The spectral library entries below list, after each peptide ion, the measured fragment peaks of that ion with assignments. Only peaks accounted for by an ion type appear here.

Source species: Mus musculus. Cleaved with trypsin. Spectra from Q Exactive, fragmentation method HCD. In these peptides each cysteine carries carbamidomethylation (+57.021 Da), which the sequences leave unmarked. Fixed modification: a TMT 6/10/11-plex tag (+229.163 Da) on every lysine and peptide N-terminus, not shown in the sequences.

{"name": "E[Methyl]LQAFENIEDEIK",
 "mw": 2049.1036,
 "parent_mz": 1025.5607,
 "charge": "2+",
 "mz": [120.0810, 230.1702, 345.2332, 373.2282, 376.2755, 458.3188, 486.3123, 489.3594, 586.3766, 600.3914, 614.3708, 618.4021, 657.4129, 685.4087, 733.4288, 804.4808, 832.4749, 862.4722, 961.5173, 1075.5664, 1089.5984, 1432.7124, 1436.7576],
 "int": [90, 999, 197, 565, 541, 105, 267, 178, 80, 51, 395, 288, 60, 208, 96, 49, 90, 50, 54, 73, 40, 22, 30],
 "ion": ["imm. F", "cleaved tag", "a1", "b1", "y1", "a2", "b2", "y2", "a3", "y3-18", "b3", "y3", "a4", "b4", "y4", "a5", "b5", "y5", "b6", "b7", "y7", "b10", "y10"]}
Estimated probability: 90%

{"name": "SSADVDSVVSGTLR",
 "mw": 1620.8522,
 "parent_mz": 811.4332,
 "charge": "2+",
 "mz": [158.0925, 175.1190, 230.1702, 271.1762, 288.2029, 289.2070, 317.2023, 376.2397, 404.2344, 446.2722, 447.2758, 475.2709, 533.3047, 590.2983, 689.3680, 800.4633, 802.4291, 804.3932, 818.4729, 873.4159, 891.4250, 933.5018, 972.4852, 990.4931, 1032.5686, 1089.5637],
 "int": [149, 597, 999, 104, 74, 177, 268, 133, 234, 70, 139, 145, 101, 948, 146, 76, 141, 509, 817, 214, 292, 124, 111, 163, 316, 83],
 "ion": ["y1-17", "y1", "cleaved tag", "y2-17", "y2", "a1", "b1", "a2", "b2", "y4", "a3", "b3", "y5", "b4", "b5", "y8-18", "p-18^2", "b6", "y8", "b7-18", "b7", "y9", "b8-18", "b8", "y10", "b9"]}
Estimated probability: 99%

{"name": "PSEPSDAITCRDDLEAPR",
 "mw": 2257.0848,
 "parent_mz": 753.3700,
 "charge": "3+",
 "mz": [112.0873, 158.0924, 175.1191, 230.1702, 255.1451, 272.1717, 282.1086, 300.1193, 326.1826, 343.2088, 371.1556, 386.2598, 414.2552, 472.2515, 515.3030, 543.2979, 585.3356, 700.3616, 708.8486, 815.3890, 837.3857, 837.8870, 842.4092, 858.4034, 858.9059, 913.4462, 958.4493, 1026.5283, 1215.5432],
 "int": [157, 200, 606, 846, 613, 338, 111, 154, 134, 999, 89, 95, 215, 92, 294, 739, 889, 243, 604, 155, 306, 379, 850, 186, 260, 339, 227, 102, 107],
 "ion": ["imm. R-17", "y1-17", "y1", "cleaved tag", "y2-17", "y2", "int(PSD-18)", "int(PSD)", "y3-17", "y3", "int(PSDA)", "a2", "b2", "y4", "a3", "b3", "y5", "y6", "y12^2", "y7", "b13^2", "b13^2 13C", "b6", "y15^2", "y15^2 13C", "b7", "b15^2", "b8", "y10-17"]}
Estimated probability: 99%